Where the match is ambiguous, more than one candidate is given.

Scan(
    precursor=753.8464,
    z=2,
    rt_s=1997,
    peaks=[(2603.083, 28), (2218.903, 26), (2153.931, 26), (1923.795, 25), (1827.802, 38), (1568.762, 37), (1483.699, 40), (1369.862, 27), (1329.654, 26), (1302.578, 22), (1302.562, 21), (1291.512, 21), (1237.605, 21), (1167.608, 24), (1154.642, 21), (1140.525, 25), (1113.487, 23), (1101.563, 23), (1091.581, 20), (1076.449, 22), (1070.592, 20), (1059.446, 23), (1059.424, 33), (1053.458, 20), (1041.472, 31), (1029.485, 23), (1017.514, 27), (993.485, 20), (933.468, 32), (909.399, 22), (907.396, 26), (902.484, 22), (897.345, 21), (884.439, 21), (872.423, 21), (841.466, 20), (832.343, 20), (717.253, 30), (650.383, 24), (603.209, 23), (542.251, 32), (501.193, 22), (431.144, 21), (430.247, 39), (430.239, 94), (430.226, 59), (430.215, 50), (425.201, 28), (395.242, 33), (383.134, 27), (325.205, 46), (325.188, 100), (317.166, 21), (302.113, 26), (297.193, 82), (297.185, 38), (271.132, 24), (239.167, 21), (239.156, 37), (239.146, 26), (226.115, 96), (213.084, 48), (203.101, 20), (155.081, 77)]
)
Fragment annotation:
430.226  y5
902.484  y9
302.113  b2
431.144  b3
1302.562  b12
884.439  y9-H2O
1302.578  y13-H2O
1059.446  b9-H2O
Assignment: WDESSFPDIPGAVS
Match confidence: good, 90%
Molecular formula: C68H95N15O24; Calculated mass: 1505.6674 Da; Mass error: +7.2 ppm; Matched intensity: 10%; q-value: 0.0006; Protein match: Amino acid transporter heavy chain SLC3A2 (SLC3A2, P08195); Measured neutral mass: 1505.678 Da

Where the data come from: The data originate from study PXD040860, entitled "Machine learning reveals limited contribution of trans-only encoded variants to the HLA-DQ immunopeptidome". Sample species: Homo sapiens. Experimental condition: run type: fraction series; strain: IHW09060; material: HLA-homozygous B lymphoblastoid cells; medium: RPMI with 15% fetal bovine serum and sodium pyruvate; extract: HLA-DQ-bound peptides (SPVL3 antibody affinity eluate); fraction: RP-HPLC fraction 24. Take into account that no protease digestion was applied to these peptides. Acquisition was done on TripleTOF 5600.